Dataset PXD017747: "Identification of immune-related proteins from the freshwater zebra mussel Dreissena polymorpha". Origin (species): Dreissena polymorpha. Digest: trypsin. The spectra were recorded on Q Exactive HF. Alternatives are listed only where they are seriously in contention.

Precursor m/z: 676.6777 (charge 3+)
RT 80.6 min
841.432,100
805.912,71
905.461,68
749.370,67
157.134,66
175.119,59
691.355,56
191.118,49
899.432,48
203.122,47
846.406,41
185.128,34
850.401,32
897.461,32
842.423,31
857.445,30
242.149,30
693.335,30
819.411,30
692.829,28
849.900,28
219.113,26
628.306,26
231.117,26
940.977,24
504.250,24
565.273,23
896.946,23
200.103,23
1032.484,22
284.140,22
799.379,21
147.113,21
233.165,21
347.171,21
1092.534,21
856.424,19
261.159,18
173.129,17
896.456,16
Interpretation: FAQALIEETALQGSQLMR with a sodium ion in place of a proton (+21.982 Da); the site is not settled
ID confidence: 90%
Source protein: Netrin module non-TIMP type domain-containing protein (DPMN_128573, A0A9D4H470) | Neutral mass: 2027.011 Da
Fragment matches:
841.43,y15++
805.91,y14++
905.46,y16++
749.37,y13++
157.13,int(AL-CO)
175.12,y1
691.36,y6
191.12,a2
185.13,int(AL)
242.15,int(LQ)
693.34,y12++ M+1
819.41,y7
692.83,y12++
219.11,b2
628.31,y11++
940.98,y17++
896.95,y16-NH3++
200.10,int(AQ)
347.17,b3
896.46,y16-H2O++